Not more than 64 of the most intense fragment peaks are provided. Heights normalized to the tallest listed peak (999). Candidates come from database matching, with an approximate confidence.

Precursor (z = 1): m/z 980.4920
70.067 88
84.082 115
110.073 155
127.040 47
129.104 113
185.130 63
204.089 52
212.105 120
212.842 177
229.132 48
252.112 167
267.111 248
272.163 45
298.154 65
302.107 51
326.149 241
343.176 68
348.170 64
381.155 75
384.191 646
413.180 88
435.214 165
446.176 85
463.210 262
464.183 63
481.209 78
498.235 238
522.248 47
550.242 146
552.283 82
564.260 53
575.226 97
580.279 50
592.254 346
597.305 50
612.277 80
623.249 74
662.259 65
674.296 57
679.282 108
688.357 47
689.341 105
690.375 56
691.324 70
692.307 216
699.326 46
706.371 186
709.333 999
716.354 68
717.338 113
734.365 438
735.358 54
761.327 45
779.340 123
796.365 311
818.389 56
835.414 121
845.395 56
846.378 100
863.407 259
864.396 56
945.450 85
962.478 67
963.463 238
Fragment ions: 384.191 (y3+); 498.235 (y4+); 612.277 (y5+); 709.333 (y6+); 796.365 (y7+); 185.130 (b2+); 272.163 (b3+); 597.305 (b6+); 734.365 (b7+); 863.407 (b8+); 481.209 (y4-NH3+); 691.324 (y6-H2O+); 692.307 (y6-NH3+); 779.340 (y7-NH3+); 580.279 (b6-NH3+); 716.354 (b7-H2O+); 717.338 (b7-NH3+); 845.395 (b8-H2O+); 846.378 (b8-NH3+); 706.371 (a7+); 835.414 (a8+); 962.478 (precursor-H2O+); 963.463 (precursor-NH3+); 212.105 (PN internal); 252.112 (NH internal); 267.111 (HE internal); 326.149 (PNN internal); 381.155 (NHE internal); 413.180 (SPNN internal); 463.210 (PNNH internal); 592.254 (PNNHE internal); 70.067 (imm(P)); 110.073 (imm(H)); 735.358 (b7+ M+1); 864.396 (b8+ M+1)
Possible peptides:
#1 ALSPNNHEV [0.99]
PTMs: none
Chemical formula: C41H65N13O15
Calculated mass: 979.4723 Da
Matched intensity: 74%
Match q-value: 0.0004
Taxon: Homo sapiens
Neutral mass: 979.485 Da

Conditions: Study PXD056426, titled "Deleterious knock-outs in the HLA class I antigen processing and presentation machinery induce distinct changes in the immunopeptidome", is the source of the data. The sample was sourced from Homo sapiens. Experimental condition: strain: HAP1; material: cultured cells; extract: HLA class I immunopeptides (W6/32 immunoprecipitation). The peptides under study were measured in the absence of a protease digestion step. Setup: Q Exactive HF, HCD.